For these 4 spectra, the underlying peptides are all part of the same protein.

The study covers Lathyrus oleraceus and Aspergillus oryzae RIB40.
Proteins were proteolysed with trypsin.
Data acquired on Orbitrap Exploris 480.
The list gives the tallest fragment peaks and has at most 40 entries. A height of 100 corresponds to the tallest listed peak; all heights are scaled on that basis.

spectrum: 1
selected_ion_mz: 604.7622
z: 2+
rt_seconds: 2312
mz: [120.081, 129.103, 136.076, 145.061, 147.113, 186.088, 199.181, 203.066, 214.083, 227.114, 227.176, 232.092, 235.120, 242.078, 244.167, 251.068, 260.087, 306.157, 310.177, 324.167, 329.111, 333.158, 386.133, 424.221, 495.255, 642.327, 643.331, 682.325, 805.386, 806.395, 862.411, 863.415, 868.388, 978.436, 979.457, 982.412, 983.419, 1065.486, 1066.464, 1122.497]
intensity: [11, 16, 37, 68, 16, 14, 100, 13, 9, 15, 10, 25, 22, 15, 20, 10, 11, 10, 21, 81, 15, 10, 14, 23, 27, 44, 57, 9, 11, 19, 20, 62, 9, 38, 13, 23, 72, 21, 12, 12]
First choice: SGSDGYFANYK (firm)
Ions assigned: 120.081 (immonium F), 129.103 (y1-18), 136.076 (immonium Y), 145.061 (b2), 147.113 (y1), 214.083 (b3-18), 232.092 (b3), 242.078 (int. GSD-18), 260.087 (int. GSD), 310.177 (y2), 329.111 (b4-18), 333.158 (int. FAN), 386.133 (b5-18), 424.221 (y3), 495.255 (y4), 642.327 (y5), 805.386 (y6), 862.411 (y7)

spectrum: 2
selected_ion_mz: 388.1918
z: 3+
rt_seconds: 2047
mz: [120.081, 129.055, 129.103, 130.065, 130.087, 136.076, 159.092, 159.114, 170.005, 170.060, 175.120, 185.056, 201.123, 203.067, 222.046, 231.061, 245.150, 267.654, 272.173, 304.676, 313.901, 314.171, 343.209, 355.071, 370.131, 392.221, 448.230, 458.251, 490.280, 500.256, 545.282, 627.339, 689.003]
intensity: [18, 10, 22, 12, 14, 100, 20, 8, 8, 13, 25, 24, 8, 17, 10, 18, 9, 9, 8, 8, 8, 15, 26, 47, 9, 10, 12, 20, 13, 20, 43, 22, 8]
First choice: YSEGVHFPAR (firm)
Ions assigned: 120.081 (immonium F), 136.076 (immonium Y), 175.120 (y1), 314.171 (y5^2), 343.209 (y3), 392.221 (y7^2), 448.230 (y8-17^2), 490.280 (y4), 500.256 (y9^2), 627.339 (y5)

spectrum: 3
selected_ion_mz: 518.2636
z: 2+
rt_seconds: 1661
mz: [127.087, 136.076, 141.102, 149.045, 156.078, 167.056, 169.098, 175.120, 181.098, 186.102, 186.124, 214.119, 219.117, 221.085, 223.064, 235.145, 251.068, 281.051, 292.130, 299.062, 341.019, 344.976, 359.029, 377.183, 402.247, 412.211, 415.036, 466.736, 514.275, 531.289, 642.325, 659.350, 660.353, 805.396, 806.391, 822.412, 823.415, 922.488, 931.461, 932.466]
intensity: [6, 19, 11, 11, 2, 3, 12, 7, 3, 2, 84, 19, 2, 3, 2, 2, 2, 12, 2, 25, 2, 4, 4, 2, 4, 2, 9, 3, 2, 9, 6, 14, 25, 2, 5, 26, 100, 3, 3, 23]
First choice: NVYQENLR (firm)
Ions assigned: 136.076 (immonium Y), 175.120 (y1), 186.124 (a2), 214.119 (b2), 292.130 (int. YQ), 377.183 (b3), 402.247 (y3), 531.289 (y4), 642.325 (y5-17), 659.350 (y5), 822.412 (y6)

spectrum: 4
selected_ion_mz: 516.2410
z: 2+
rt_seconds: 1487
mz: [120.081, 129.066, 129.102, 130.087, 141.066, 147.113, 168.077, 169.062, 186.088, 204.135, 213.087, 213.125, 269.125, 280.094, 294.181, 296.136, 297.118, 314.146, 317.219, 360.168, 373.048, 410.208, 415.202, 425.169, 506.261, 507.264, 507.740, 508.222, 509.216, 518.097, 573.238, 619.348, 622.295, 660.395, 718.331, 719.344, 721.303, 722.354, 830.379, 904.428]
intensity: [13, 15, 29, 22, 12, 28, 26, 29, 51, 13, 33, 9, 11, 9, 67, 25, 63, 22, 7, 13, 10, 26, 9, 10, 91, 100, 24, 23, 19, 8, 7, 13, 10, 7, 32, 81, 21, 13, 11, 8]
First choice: QGQPDPDFK (firm)
Ions assigned: 120.081 (immonium F), 129.102 (y1-18), 130.087 (y1-17), 147.113 (y1), 168.077 (b2-18), 169.062 (b2-17), 186.088 (b2), 213.087 (int. PD), 294.181 (y2), 296.136 (b3-18), 297.118 (b3-17), 314.146 (b3), 425.169 (int. PDPD), 506.261 (y4)

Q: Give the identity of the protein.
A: alkaline phosphatase (AO090012000725, Q2UC62, Aspergillus oryzae).

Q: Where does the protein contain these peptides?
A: QGQPDPDFK (64-72), NVYQENLR (383-390), YSEGVHFPAR (534-543), SGSDGYFANYK (579-589).

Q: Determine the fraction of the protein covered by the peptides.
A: 38 of 652 residues; coverage 6%.